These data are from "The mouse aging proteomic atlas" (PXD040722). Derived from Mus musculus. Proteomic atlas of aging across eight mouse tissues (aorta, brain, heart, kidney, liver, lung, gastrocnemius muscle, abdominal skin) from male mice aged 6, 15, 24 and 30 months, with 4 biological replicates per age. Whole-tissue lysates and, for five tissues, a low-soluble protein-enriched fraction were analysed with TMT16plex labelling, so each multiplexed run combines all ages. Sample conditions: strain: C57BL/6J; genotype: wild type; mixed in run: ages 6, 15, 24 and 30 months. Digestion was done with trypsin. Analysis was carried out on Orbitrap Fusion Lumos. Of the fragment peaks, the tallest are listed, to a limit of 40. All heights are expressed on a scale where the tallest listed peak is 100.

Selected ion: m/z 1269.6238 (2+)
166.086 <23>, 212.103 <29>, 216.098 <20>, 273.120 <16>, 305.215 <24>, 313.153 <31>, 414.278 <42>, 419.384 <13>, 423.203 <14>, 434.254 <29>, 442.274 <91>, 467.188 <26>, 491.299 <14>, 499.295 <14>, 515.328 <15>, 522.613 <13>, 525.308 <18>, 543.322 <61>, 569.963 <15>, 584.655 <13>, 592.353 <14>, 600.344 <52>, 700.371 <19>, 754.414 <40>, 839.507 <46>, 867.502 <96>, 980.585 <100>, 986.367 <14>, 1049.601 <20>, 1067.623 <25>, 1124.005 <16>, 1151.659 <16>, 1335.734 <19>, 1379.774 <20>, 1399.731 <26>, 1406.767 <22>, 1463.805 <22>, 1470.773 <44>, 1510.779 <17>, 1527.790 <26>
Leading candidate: [TMTpro]-HTGPGILSM[Oxidation]ANAGPNTNGSQFF [99%]
Elemental formula: C104[13C]7H169N29[15N]2O35S
Precursor mass error: +1.5 ppm
Matched intensity: 80%
Bond coverage: 12 of 21
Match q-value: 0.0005
Organism: Mus musculus
Neutral mass: 2537.233 Da
Peptide ends: one end was not made by the enzyme
Order taken from the database: P4-G5, M9-N11, P14-Q20
Marked peaks: 166.086 [y1], 212.103 [int(PN)], 216.098 [int(NT)], 273.120 [int(TNG)], 305.215 [cleaved tag], 313.153 [y2], 414.278 [a1], 423.203 [y3-H2O], 442.274 [b1], 515.328 [a2], 525.308 [b2-H2O], 543.322 [b2], 600.344 [b3], 700.371 [b11²⁺], 754.414 [b5], 839.507 [a6], 867.502 [b6], 980.585 [b7], 1049.601 [b8-H2O], 1067.623 [b8], 1335.734 [b11-CH4SO], 1399.731 [b11], 1406.767 [b12-CH4SO], 1470.773 [b12], 1510.779 [b13-NH3], 1527.790 [b13]